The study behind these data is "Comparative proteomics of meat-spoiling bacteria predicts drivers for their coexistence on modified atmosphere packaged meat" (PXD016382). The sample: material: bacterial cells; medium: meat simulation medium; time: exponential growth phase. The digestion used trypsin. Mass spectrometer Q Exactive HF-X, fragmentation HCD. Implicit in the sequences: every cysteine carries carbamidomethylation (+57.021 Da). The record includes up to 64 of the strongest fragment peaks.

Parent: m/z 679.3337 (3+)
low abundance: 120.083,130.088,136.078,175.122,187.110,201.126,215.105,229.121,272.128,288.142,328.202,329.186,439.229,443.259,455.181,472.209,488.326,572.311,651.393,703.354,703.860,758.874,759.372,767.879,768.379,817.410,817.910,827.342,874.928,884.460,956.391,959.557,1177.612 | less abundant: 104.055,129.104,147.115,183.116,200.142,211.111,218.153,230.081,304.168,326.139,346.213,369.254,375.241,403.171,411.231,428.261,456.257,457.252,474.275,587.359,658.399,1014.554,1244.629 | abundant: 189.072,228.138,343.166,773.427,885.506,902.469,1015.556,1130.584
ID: MGVDVENNYEPHYISIR
Posterior probability: 0.99
PTMs: none; Chemical formula: C89H134N24O29S; Monoisotopic mass: 2034.9469 Da; Matched intensity: 25%; Neutral mass: 2034.979 Da
Marked peaks: y1 = 175.122; y3 = 375.241; y4 = 488.326; y5 = 651.393; y7 = 885.506; y7^2+ = 443.259; y8 = 1014.554; y9 = 1177.612; y11^2+ = 703.354; y12^2+ = 767.879; y13^2+ = 817.410; y14^2+ = 874.928; b2 = 189.072; b3 = 288.142; b4 = 403.171; y12-18^2+ = 758.874; y12-17^2+ = 759.372; int(GVD) = 272.128; imm(M) = 104.055; imm(Y) = 136.078; y11^2+ isotope = 703.860; y12^2+ isotope = 768.379; y13^2+ isotope = 817.910
Another precursor seems to contribute: LNDLEDALQQAK (2+), giving y1 = 147.115; y2 = 218.153; b2 = 228.138; b3 = 343.166; y3 = 346.213; y4 = 474.275; y5 = 587.359; y6 = 658.399; y7 = 773.427; y8 = 902.469; y9 = 1015.556; y10 = 1130.584; y11 = 1244.629